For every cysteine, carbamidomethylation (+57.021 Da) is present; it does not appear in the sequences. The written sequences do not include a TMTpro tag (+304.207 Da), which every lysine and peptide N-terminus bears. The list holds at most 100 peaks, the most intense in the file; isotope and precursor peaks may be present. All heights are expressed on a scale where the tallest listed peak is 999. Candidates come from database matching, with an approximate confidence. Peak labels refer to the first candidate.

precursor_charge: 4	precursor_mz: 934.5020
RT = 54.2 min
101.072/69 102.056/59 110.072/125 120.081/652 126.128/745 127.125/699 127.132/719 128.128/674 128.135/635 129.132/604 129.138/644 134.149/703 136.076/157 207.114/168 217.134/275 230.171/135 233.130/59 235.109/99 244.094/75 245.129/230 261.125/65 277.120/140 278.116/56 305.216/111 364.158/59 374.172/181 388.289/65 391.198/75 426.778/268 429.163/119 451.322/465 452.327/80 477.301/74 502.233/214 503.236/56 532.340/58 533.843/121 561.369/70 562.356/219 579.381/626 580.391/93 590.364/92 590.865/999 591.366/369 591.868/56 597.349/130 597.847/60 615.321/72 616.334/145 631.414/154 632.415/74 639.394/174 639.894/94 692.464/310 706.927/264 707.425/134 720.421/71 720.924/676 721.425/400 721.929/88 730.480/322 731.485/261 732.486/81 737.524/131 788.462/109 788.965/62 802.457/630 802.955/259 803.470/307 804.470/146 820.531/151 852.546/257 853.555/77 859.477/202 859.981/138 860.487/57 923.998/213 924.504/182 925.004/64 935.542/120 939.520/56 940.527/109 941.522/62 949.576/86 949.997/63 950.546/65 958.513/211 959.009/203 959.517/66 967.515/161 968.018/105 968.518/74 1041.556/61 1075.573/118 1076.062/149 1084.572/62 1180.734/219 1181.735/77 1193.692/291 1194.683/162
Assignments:
y1+ +K 451.322
y2+ +Q 579.381
y3+ +I 692.464
y4+ +Q 820.531
y5+ +E 949.576
y7+ +PF 1193.692
y7++ 597.349
b1+ +K 737.524
b5++ 590.364
b7++ +PY 720.421
y2-H2O+ 561.369
y2-NH3+ 562.356
b11-NH3++ 958.513
b13-NH3++ 1075.573
internal PFE 374.172
internal PFEQ 502.233
internal PFEQI 615.321
immonium Q 101.072
immonium E 102.056
immonium F 120.081
immonium Y 136.076
intact tag 305.216
reporter 126.128
reporter 127.125
reporter 127.132
reporter 128.128
reporter 128.135
reporter 129.132
reporter 129.138
reporter 134.149
y1+ isotope 452.327
internal PFEQ isotope 503.236
y7++ isotope 597.847
b11-NH3++ isotope 959.009
b11-NH3++ 2nd isotope 959.517
Matches:
  KNTLNPYYNESFSFEVPFEQIQK: 0.90
Error: -0.7 ppm; Share of listed intensity explained: 49%; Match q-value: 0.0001; Protein: Synaptotagmin-1 (Syt1, P46096); Residues: 332-354; Precursor neutral mass: 3733.979 Da

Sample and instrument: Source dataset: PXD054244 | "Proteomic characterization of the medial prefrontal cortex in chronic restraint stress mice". This one is from Mus musculus. Conditions of this sample: material: medial prefrontal cortex. The sample was digested using trypsin. The instrument was Orbitrap Fusion Lumos.